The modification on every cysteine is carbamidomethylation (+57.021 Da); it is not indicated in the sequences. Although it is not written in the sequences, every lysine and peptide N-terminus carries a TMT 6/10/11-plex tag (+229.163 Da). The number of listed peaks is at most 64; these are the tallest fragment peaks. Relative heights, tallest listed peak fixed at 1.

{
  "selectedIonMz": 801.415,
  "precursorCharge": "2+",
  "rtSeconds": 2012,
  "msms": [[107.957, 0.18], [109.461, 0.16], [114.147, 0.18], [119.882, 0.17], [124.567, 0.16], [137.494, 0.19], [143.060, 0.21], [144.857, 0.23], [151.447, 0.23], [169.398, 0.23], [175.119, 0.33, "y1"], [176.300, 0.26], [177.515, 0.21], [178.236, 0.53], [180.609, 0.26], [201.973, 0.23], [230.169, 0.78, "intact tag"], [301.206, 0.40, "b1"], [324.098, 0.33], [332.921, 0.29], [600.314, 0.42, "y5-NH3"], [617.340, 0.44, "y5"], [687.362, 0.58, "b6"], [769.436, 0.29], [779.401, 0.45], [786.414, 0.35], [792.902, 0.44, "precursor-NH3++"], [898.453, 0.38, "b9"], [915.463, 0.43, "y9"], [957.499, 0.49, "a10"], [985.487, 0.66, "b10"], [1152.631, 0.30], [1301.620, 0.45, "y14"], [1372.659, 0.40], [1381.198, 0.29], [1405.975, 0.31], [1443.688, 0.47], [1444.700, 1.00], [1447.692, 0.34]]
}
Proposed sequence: AGGGNTPGGSPPFTR, probable
Molecular formula: C66[13C]4H109N20[15N]O22; Calculated monoisotopic mass: 1600.8161 Da; Share of listed intensity explained: 41%; Cleavages seen: 5 of 14; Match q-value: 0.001; Neutral mass: 1600.815 Da

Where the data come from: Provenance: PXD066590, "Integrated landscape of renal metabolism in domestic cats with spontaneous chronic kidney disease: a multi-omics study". Species sampled: Felis catus. Conditions of this sample: material: kidney cortex. For digestion, trypsin was used. Recorded on Orbitrap Fusion Lumos.